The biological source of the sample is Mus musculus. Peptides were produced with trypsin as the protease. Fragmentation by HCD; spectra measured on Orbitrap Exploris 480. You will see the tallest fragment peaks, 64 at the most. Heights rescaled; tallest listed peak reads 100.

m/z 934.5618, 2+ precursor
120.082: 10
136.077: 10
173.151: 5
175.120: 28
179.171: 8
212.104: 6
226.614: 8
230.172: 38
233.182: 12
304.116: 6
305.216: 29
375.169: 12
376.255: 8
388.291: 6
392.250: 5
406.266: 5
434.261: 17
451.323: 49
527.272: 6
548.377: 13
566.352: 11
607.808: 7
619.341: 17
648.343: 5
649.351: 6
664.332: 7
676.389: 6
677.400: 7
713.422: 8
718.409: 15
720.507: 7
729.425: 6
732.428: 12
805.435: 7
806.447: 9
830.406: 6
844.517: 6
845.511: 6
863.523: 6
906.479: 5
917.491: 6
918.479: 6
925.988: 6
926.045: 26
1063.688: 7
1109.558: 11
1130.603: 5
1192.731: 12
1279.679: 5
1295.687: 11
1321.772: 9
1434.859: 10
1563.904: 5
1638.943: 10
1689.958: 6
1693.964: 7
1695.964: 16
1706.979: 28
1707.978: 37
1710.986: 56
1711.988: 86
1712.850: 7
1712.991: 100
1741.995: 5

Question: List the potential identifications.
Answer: (+304.21)-ELEEEITLRK(+304.21)
Estimated probability: 99%

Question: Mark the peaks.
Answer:
451.323 → y1
305.216 → intact tag
926.045 → p-NH3++
434.261 → b1
1192.731 → y7
1434.859 → y9
1321.772 → y8
805.435 → b4
720.507 → y3
1063.688 → y6
676.389 → b3
1130.603 → b7-H2O
406.266 → a1

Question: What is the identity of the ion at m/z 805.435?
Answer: The annotation at m/z 805.435 is b4, which stands for the first 4 residues (ELEE), charge 1+.

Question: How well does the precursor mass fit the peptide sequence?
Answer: The calculated m/z equals 934.5529; accordingly, the error equals +9.6 ppm.